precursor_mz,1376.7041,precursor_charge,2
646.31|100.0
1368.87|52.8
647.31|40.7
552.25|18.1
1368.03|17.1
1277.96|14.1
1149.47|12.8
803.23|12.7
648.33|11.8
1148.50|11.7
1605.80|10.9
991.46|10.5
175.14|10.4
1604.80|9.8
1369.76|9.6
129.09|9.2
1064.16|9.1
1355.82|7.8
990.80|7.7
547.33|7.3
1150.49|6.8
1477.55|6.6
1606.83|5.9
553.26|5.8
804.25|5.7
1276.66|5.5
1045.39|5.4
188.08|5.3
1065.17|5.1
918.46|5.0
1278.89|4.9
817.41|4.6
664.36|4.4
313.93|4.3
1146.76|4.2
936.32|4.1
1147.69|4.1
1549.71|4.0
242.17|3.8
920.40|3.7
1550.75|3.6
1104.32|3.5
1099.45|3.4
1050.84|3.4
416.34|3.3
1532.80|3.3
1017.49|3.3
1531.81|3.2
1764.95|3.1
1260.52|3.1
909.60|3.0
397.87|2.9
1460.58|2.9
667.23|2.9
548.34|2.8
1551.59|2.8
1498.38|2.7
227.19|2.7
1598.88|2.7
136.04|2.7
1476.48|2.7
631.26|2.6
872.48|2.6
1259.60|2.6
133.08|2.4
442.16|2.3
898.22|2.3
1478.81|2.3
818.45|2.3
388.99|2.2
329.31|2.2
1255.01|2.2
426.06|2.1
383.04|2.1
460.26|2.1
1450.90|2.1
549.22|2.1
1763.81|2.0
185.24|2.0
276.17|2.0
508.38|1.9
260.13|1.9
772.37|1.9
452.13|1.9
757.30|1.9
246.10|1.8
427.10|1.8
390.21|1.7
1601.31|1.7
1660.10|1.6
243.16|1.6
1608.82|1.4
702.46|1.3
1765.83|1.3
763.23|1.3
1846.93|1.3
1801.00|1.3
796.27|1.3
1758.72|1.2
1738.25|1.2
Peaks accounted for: 175.14 [y1 +R]; 552.25 [y4 +ITY]; 667.23 [y5 +D]; 1276.66 [y11]; 1604.80 [y14 +GRD]; 803.23 [y14++]; 460.26 [b4]; 547.33 [b5 +S]; 936.32 [b8 +PEY]; 1148.50 [b10 +PD]; 1259.60 [y11-NH3]; 442.16 [b4-H2O]; 918.46 [b8-H2O]; 136.04 [imm. Y]; 548.34 [b5 isotope]; 553.26 [y4 isotope]; 1605.80 [y14 isotope]
Assignment: MSLKSPEYPDGRDIIVIGNDITYR (0.90)
Modifications: none | Formula: C121H194N32O39S | Error: +1.3 ppm | Explained intensity: 19% | Bond coverage: 8 of 23 | Taxon: Mus musculus | Order not fixed by the main ion series: M1-K4, P6-Y8, P9-D10, G11-D13, I14-N19, I21-Y23

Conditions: enzyme=trypsin. Data were collected with HCD fragmentation on Orbitrap Fusion. Fragment tolerance: 0.5 m/z.